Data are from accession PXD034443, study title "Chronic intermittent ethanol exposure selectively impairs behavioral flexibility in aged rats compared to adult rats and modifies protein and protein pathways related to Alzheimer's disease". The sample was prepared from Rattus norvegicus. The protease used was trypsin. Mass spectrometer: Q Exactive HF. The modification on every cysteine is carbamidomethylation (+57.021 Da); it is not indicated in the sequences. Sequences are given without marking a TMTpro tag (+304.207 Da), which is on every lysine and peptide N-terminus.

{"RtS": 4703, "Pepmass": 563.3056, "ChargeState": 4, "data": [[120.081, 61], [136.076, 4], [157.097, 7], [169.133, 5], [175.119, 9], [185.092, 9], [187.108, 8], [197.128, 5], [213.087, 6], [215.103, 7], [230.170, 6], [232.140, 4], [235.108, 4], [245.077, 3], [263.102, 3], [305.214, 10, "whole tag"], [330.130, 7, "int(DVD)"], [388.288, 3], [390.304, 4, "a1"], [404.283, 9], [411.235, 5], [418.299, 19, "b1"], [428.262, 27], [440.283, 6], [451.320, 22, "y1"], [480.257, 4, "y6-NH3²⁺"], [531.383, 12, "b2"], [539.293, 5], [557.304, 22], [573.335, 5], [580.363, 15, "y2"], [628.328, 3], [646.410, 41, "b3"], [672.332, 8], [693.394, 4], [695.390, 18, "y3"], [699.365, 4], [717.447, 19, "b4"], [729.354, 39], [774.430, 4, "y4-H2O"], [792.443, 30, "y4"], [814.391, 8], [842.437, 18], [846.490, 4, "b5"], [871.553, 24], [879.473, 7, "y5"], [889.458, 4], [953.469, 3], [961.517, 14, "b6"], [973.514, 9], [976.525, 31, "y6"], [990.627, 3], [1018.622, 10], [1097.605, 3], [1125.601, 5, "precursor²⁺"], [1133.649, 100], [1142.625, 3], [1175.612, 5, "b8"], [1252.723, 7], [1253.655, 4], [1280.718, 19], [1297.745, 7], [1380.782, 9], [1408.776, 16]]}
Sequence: LLDAEDVDVPSPDEK (99%)
Elemental formula: C86[13C]14H162N18[15N]4O35 | Precursor error: +0.4 ppm | Explained intensity: 34% | Bond coverage: 13 of 14 | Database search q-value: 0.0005 | Measured neutral mass: 2249.193 Da | Order not shown by the fragments: V7-D8